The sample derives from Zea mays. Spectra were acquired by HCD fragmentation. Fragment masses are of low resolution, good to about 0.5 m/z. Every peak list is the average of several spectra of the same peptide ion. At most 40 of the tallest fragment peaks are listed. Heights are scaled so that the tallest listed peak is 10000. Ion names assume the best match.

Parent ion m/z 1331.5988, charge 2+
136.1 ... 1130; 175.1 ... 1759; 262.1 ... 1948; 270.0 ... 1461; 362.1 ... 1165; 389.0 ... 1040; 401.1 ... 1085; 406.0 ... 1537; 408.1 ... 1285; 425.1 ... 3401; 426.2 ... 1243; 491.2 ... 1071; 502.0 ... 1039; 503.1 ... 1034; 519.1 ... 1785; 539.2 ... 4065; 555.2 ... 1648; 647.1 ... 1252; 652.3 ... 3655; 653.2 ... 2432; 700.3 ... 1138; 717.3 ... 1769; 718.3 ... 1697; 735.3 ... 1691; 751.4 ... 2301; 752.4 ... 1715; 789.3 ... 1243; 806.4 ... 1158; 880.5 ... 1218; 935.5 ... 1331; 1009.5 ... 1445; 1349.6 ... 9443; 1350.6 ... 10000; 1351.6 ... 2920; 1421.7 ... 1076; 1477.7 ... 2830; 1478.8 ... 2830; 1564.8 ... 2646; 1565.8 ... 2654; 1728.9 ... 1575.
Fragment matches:
y1+ +R: 175.1
y2+ +S: 262.1
y3+ +Y: 425.1
y4+ +N: 539.2
y5+ +L: 652.3
y6+ +V: 751.4
y7+ +E: 880.5
y8+ +E: 1009.5
y11+ +PNE: 1349.6
y13+ +GA: 1477.7
y14+ +S: 1564.8
b4+: 401.1
b7+ +GNY: 735.3
b8+ +A: 806.4
b9+ +E: 935.5
y3-NH3+: 408.1
b3-H2O+: 270.0
b6-NH3+: 555.2
b7-H2O+: 717.3
b8-NH3+: 789.3
imm. Y: 136.1
y3+ isotope: 426.2
y11+ isotope: 1350.6
y13+ isotope: 1478.8
y14+ isotope: 1565.8
Candidate sequences:
- ASELGNYAEYSGAPNEEEVLNYSR (99%)
Modified residues: none
Elemental formula: C114H168N30O44
Calculated mass: 2661.1831 Da
Bonds covered: 15 of 23
Order not shown by the fragments: A1-L4, G5-Y7, G12-A13, P14-E16